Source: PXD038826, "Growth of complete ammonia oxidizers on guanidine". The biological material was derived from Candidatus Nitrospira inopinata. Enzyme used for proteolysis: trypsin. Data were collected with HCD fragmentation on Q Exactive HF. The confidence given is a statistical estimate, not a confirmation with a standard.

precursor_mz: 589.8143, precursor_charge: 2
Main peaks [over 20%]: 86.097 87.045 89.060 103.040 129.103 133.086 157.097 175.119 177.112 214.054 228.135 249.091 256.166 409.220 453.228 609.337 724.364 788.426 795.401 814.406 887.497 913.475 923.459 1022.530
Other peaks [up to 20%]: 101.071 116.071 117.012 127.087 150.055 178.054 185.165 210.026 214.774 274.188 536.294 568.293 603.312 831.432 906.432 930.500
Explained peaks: {"imm. L/I": 86.097, "imm. Q": 101.071, "a1+": 129.103, "b1+": 157.097, "y1+": 175.119, "internal VQ": 228.135, "b2+": 256.166, "y3+": 409.220, "y8-H2O++": 453.228, "y5+": 609.337, "y6+": 724.364, "y7+": 795.401, "y8-NH3+": 906.432, "y8+": 923.459, "y9+": 1022.530}
Candidates, best first:
1. (carb)-IVQADTVYAR	85%
Elemental formula: C51H83N15O17
Share of listed intensity explained: 46%
Protein: Putative Type IV pili biogenesis protein PilQ (NITINOP_1772, A0A0S4KWF1)
Species: Candidatus Nitrospira
Stretches of unproven order: T6-V7, Y8-A9